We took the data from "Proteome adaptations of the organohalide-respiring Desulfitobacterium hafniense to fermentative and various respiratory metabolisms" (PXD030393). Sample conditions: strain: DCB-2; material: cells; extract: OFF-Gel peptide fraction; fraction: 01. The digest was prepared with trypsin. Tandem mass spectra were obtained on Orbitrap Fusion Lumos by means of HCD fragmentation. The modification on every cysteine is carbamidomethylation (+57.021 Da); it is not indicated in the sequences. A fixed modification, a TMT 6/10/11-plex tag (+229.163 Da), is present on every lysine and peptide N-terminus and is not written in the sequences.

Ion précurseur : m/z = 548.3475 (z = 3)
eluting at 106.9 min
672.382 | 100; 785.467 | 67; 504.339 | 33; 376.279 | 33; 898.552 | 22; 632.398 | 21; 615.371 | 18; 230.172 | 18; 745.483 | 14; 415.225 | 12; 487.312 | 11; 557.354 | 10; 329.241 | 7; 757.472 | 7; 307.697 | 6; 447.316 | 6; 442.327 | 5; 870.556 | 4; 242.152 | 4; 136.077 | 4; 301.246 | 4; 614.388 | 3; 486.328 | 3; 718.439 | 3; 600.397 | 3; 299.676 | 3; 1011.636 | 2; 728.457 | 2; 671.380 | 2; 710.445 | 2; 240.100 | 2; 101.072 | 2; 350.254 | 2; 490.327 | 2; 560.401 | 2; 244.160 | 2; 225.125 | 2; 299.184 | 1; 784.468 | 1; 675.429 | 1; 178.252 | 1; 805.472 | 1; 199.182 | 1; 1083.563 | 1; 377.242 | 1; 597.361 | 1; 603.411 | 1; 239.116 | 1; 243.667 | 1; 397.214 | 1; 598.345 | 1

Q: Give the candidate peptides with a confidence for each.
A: VLDDLILQQK, 99%

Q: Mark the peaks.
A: b4 672.382, b5 785.467, y2 504.339, y1 376.279, b6 898.552, y3 632.398, y3-NH3 615.371, cleaved tag 230.172, y4 745.483, y2-NH3 487.312, b3 557.354, b1 329.241, a5 757.472, b2 442.327, a6 870.556, internal LQ 242.152, a1 301.246, y3-H2O 614.388, y6^2 486.328, b7 1011.636, y4-NH3 728.457, imm. Q 101.072, y2-NH3^2 244.160

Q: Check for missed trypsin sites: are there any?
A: No.

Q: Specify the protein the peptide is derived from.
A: CRISPR-associated endonuclease Cas1 (cas1, B8FSL1), residues 176 to 185.

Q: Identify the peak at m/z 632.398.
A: Assignment for m/z 632.398: y3, i.e. the last 3 residues (QQK), charge 1+.